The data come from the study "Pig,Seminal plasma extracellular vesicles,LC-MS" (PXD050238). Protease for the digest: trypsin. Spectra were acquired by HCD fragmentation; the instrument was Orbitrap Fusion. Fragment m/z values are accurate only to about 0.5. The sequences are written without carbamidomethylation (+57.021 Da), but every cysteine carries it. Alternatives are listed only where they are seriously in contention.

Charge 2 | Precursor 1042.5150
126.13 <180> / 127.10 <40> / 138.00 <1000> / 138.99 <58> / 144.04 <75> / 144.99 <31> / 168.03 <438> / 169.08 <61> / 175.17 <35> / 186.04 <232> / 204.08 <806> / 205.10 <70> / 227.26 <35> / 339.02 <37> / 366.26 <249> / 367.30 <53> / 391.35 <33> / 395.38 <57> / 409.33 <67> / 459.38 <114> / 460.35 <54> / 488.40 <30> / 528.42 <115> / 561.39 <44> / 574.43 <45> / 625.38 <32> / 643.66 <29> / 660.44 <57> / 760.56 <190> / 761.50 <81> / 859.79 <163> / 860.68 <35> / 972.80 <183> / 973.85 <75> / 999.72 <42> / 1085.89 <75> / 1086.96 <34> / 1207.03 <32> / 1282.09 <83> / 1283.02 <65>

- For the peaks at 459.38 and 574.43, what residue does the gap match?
  The step is 115.05; aspartate (D) has residue mass 115.03 and matches it.

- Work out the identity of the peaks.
  y1 (175.17), b4-H2O (391.35), b4 (409.33), y4 (459.38), y5 (574.43), b6-H2O (625.38), b6 (643.66), y7 (760.56), y7 isotope (761.50), y8 (859.79), y8 isotope (860.68), y9 (972.80), y9 isotope (973.85), b9 (999.72), y10 (1085.89), y10 isotope (1086.96), y12 (1282.09), y12 isotope (1283.02)

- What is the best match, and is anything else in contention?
  [Gln->pyro-Glu]-QPLSSM[Oxidation]CPVIIVGEDGQVR - very strong

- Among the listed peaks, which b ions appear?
  b4, b6 and b9.

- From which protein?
  Glutathione hydrolase 1 proenzyme (GGT1, P20735), residues 447 to 465; the same sequence is also encoded elsewhere (other genes: 5).

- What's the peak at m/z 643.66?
  m/z 643.66 is labelled b6, which refers to the first 6 residues (QPLSSM), charge 1+.